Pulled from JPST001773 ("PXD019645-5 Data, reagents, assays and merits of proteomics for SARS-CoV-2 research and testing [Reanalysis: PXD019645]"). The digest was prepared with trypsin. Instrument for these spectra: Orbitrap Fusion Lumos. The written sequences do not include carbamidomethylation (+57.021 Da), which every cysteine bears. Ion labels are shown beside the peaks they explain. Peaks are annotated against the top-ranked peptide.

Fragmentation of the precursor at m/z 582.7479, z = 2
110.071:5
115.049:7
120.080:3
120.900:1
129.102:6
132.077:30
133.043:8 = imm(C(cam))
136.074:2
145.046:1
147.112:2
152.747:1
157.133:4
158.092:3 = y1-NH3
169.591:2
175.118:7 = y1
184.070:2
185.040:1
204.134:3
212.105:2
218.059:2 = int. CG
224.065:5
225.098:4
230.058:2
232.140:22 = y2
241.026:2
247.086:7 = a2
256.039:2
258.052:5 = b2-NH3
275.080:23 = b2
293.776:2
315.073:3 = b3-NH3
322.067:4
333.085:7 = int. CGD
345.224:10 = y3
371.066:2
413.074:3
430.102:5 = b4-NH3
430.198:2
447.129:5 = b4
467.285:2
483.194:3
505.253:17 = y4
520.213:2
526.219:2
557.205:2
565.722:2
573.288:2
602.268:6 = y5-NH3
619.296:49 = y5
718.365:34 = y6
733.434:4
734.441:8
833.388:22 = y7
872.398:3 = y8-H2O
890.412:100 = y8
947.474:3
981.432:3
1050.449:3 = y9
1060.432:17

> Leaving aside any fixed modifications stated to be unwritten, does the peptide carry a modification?
The answer is no.

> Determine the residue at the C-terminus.
The residue is arginine (R).

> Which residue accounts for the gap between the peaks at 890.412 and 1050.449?
Subtraction gives 160.037, which matches the residue mass of cysteine (C) with carbamidomethylation (160.031).

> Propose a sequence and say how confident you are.
NCGDVNCIGR
Probability: 99%
Other contenders: none in contention

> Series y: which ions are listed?
y1, y2, y3, y4, y5, y6, y7, y8 and y9.

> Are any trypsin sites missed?
Missed sites: 0.

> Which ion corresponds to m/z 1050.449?
The signal at m/z 1050.449 corresponds to y9, namely the last 9 residues (CGDVNCIGR), charge 1+.